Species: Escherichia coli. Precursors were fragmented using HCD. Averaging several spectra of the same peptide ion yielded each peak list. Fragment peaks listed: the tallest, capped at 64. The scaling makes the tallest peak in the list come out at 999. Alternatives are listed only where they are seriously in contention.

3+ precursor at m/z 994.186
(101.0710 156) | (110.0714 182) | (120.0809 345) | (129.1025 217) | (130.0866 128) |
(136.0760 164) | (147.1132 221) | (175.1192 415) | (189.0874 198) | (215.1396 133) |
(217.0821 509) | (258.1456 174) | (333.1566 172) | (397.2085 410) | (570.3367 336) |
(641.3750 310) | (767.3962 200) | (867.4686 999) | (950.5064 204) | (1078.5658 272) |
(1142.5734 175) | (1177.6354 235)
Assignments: {"Imm-Q": 101.0710, "Imm-F": 120.0809, "y1": 175.1192, "a2": 189.0874, "b2": 217.0821, "internal FGQ": 333.1566, "internal PAEV": 397.2085, "y5": 570.3367, "y6": 641.3750, "y8": 867.4686, "y9-CH4SO": 950.5064, "y10-CH4SO": 1078.5658, "y10": 1142.5734, "y21(2+)": 1177.6354}
Suggested sequence: SEIPAEVIEQLVFGQVVQM(+15.99)PEAPNIAR
Estimated confidence: strong, 90%
Formula: C132H214N34O42S | Theoretical neutral mass: 2979.5376 Da